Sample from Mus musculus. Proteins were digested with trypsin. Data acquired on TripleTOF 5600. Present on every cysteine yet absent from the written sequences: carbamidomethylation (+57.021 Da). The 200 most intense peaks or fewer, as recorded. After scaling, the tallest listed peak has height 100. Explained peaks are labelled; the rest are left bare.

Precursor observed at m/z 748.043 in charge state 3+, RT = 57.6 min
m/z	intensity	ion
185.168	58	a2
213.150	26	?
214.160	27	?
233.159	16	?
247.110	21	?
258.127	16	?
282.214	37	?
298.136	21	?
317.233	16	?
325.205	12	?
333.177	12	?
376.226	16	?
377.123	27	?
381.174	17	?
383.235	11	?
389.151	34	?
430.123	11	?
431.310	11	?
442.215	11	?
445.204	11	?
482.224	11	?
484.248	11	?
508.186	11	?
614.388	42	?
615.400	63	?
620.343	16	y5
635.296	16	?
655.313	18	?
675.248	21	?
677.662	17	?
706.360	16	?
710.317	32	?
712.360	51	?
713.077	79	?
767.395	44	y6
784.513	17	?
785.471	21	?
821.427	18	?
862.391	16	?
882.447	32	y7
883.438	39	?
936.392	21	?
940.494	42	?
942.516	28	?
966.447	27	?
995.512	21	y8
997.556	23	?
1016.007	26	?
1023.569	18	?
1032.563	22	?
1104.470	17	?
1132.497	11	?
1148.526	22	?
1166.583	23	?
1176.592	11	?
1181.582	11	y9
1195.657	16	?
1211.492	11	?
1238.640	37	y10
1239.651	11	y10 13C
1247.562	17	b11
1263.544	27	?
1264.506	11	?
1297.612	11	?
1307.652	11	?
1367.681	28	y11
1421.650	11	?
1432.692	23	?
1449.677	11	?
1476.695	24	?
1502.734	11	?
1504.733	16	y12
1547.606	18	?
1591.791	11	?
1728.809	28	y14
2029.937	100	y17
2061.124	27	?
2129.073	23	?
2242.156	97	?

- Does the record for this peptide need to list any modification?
  No, nothing to report.

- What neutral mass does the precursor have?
  By the relation M = (m/z − 1.00728) × 3, M is 2241.107 Da.

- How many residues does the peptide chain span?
  The peptide is 19 residues long.

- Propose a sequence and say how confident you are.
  {"LVVSDHSHEGWLDFCSLIK": "98%"}